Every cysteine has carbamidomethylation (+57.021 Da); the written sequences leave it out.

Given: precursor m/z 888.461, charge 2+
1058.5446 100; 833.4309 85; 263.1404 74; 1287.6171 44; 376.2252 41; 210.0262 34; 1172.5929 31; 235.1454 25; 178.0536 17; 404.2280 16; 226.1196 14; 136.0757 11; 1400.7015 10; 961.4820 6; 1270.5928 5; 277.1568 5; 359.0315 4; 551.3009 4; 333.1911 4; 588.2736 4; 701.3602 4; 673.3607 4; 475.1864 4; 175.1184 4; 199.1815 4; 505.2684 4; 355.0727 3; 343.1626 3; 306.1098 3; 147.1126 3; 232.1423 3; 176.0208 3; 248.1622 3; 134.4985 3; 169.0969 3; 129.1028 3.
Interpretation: VYLIDNPQPNAFATGR (very high)
PTMs: none
Molecular formula: C80H122N22O24
Calculated mass: 1774.9002 Da
Bonds covered: 12 of 15
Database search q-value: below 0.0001
Measured neutral mass: 1774.907 Da
Order not fixed by the main ion series: V1-Y2, P9-A11
Marked peaks: 175.1184 (y1) | 232.1423 (y2) | 333.1911 (y3) | 404.2280 (y4) | 551.3009 (y5) | 833.4309 (y8) | 961.4820 (y9) | 1058.5446 (y10) | 1172.5929 (y11) | 1287.6171 (y12) | 1400.7015 (y13) | 263.1404 (b2) | 376.2252 (b3) | 1270.5928 (y12-NH3) | 701.3602 (b6-NH3) | 235.1454 (a2) | 226.1196 (PQ internal) | 277.1568 (YL internal) | 343.1626 (IDN internal) | 505.2684 (YLID internal) | 136.0757 (immonium Y)

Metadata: Protein cleavage by trypsin. For these measurements the instrument was Q Exactive.